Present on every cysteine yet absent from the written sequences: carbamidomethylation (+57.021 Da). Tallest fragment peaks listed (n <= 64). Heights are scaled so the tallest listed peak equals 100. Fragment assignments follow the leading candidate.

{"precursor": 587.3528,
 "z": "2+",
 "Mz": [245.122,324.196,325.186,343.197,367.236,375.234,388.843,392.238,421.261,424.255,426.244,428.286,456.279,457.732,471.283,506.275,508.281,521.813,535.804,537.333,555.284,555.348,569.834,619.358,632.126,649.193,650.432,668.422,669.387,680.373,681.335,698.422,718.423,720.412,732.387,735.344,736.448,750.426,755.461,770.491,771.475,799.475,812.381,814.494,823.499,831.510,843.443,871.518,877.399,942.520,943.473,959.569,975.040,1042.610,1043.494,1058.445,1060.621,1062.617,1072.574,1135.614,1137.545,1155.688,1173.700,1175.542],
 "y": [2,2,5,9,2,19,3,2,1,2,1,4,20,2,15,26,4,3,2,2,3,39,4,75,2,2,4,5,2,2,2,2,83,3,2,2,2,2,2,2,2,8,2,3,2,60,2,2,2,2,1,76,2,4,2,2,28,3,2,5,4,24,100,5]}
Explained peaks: {"325.19": "b3-H2O", "343.20": "b3", "375.23": "y3", "428.29": "a4", "456.28": "b4", "471.28": "y8-H2O^2+", "506.28": "y4", "537.33": "b5-H2O", "555.35": "b5", "619.36": "y5", "718.42": "y6", "771.48": "a7", "799.48": "b7", "831.51": "y7", "959.57": "y8", "1042.61": "y9-H2O", "1060.62": "y9", "1173.70": "prec"}
Match: ITQLVLMSLR
Chance of being right: 99%
Modified residues: none
Formula: C52H96N14O14S
Theoretical neutral mass: 1172.6951 Da
Error: -3.5 ppm
Share of listed intensity explained: 81%
Cleavages seen: 7 of 9
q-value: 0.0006
Precursor neutral mass: 1172.691 Da
Residues the ladder does not order: S8-R10

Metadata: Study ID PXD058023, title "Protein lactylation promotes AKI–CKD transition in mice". Biological source: Mus musculus. The study asks whether protein lactylation drives the transition from acute kidney injury to chronic kidney disease in mice. Severe and moderate ischemic AKI models (35 or 25 min bilateral renal ischemia) were compared, and the lactylome of kidney tissue was profiled over time after injury. Sample conditions: material: kidney. Proteins were digested with trypsin. Spectra were acquired on timsTOF Pro. Processing: isotope clusters collapsed and converted to charge 1; other peaks left as measured.